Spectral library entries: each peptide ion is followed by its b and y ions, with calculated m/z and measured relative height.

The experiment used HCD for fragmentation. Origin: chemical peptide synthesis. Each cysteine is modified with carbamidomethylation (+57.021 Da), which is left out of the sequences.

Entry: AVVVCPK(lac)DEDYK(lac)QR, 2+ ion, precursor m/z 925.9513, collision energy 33
171.11   65 <b2>, 175.12   52 <y1>, 270.18   100 <b3>, 303.18   6 <y2>, 369.25   18 <b4>,
503.29   10 <y3>, 661.81   20 <y9^2>, 666.36   34 <y4>, 781.38   8 <y5>, 910.43   23 <y6>,
1025.45   28 <y7>, 1225.57   9 <y8>, 1322.62   78 <y9>

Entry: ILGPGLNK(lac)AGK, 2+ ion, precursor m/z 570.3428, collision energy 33
147.11   22 <y1>, 204.13   7 <y2>, 227.18   32 <b2>, 275.17   10 <y3>, 284.20   7 <b3>,
428.75   63 <y8^2>, 457.26   34 <y9^2>, 475.29   12 <y4>, 513.80   4 <y10^2>, 589.33   27 <y5>,
702.41   12 <y6>, 759.44   41 <y7>, 856.49   28 <y8>, 913.51   100 <y9>, 1026.59   14 <y10>

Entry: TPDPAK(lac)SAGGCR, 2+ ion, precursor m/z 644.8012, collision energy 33
175.12   55 <y1>, 199.11   54 <b2>, 314.13   100 <b3>, 411.19   6 <b4>, 449.19   12 <y4>,
482.22   18 <b5>, 682.34   8 <b6>

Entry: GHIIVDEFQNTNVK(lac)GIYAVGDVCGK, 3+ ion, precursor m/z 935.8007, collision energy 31
147.11   90 <y1>, 195.09   87 <b2>, 204.13   18 <y2>, 308.17   100 <b3>, 318.18   20 <b6^2>,
367.68   16 <y7^2>, 421.26   46 <b4>, 456.23   67 <b8^2>, 520.32   40 <b5>, 578.26   14 <y5>,
635.35   15 <b6>, 734.35   28 <y7>, 764.39   35 <b7>, 826.92   8 <y15^2>, 911.46   42 <b8>,
919.48   26 <b16^2>, 947.97   26 <y17^2>, 1001.01   20 <b17^2>, 1039.52   25 <b9>, 1081.53   27 <y10>,
1086.03   18 <y19^2>, 1138.56   17 <y11>, 1153.56   35 <b10>, 1368.65   10 <b12>, 1467.72   39 <b13>,
1652.83   8 <y15>, 1837.94   14 <b16>, 1894.93   14 <y17>

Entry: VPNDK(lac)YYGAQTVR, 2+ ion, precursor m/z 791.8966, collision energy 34
175.12   25 <y1>, 197.13   15 <b2>, 274.19   6 <y2>, 311.17   4 <b3>, 375.24   10 <y3>,
426.20   14 <b4>, 503.29   11 <y4>, 574.33   10 <y5>, 579.30   2 <y9^2>, 626.31   12 <b5>,
631.35   58 <y6>, 693.84   1 <y11^2>, 742.36   61 <y12^2>, 789.38   3 <b6>, 794.42   100 <y7>,
952.44   1 <b7>, 957.48   94 <y8>, 1009.46   1 <b8>, 1157.59   42 <y9>, 1272.62   49 <y10>,
1386.66   59 <y11>, 1483.72   9 <y12>

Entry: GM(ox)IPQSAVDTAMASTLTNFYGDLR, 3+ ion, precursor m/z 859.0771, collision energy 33
175.12   30 <y1>, 205.06   100 <b2>, 288.20   83 <y2>, 318.15   24 <b3>, 403.23   3 <y3>,
460.25   16 <y4>, 543.26   5 <b5>, 623.31   27 <y5>, 630.29   3 <b6>, 701.33   9 <b7>,
770.38   32 <y6>, 780.38   3 <y14^2>, 800.40   7 <b8>, 884.43   40 <y7>, 915.42   4 <b9>,
985.47   91 <y8>, 1016.47   3 <b10>, 1087.51   18 <b11>, 1098.56   32 <y9>, 1199.61   24 <y10>,
1218.55   4 <b12>, 1286.64   32 <y11>, 1289.59   5 <b13>, 1357.67   18 <y12>, 1488.72   6 <y13>,
1559.75   7 <y14>

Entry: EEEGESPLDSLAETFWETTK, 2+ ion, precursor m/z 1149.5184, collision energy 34
147.11   23 <y1>, 248.16   19 <y2>, 259.09   45 <b2>, 349.21   49 <y3>, 388.14   15 <b3>,
445.16   13 <b4>, 478.25   45 <y4>, 661.23   11 <b6>, 664.33   71 <y5>, 811.40   51 <y6>,
819.41   12 <y14^2>, 912.45   77 <y7>, 1041.49   53 <y8>, 1112.53   94 <y9>, 1225.61   38 <y10>,
1312.64   58 <y11>, 1427.67   58 <y12>, 1540.75   18 <y13>, 1637.81   100 <y14>, 1724.84   36 <y15>,
1910.90   11 <y17>